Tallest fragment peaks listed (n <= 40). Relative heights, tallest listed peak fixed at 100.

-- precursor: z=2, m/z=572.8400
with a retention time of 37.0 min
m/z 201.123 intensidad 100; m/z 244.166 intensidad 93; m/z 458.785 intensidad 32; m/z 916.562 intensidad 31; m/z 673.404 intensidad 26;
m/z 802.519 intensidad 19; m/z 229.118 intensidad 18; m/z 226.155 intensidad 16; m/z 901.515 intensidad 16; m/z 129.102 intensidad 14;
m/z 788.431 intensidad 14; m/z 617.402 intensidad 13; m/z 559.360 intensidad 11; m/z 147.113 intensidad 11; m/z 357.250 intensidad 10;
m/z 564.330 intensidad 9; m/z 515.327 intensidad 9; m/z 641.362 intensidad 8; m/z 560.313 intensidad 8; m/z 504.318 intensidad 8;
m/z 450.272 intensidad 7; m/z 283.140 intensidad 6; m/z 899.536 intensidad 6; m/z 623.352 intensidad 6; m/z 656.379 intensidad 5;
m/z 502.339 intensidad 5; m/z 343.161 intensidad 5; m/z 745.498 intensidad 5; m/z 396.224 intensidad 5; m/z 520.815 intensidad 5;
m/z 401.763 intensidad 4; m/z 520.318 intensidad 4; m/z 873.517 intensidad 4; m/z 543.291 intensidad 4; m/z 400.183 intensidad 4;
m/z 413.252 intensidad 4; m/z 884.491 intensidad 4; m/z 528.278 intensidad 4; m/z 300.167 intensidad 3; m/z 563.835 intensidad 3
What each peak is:
129.102 y1-H2O
147.113 y1
201.123 a2
226.155 y2-H2O
229.118 b2
244.166 y2
300.167 internal NGK
343.161 b3
357.250 y3
400.183 b4
401.763 y7^2
413.252 internal INGK
450.272 y8-NH3^2
458.785 y8^2
502.339 internal KLFL
504.318 y4
515.327 y9^2
528.278 b5
563.835 p-H2O^2
564.330 p-NH3^2
617.402 y5
623.352 b6-H2O
641.362 b6
745.498 y6
788.431 b7
802.519 y7
873.517 a8
884.491 b8-NH3
899.536 y8-NH3
901.515 b8
916.562 y8
Putative IDs:
#1 DINGKLFLPK (near certain, 99%)
PTMs: none; Molecular formula: C54H89N13O14; Matched intensity: 87%; Residues the ladder does not order: none

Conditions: MS2 fragmentation method: HCD. Sample: chemically synthesised peptides.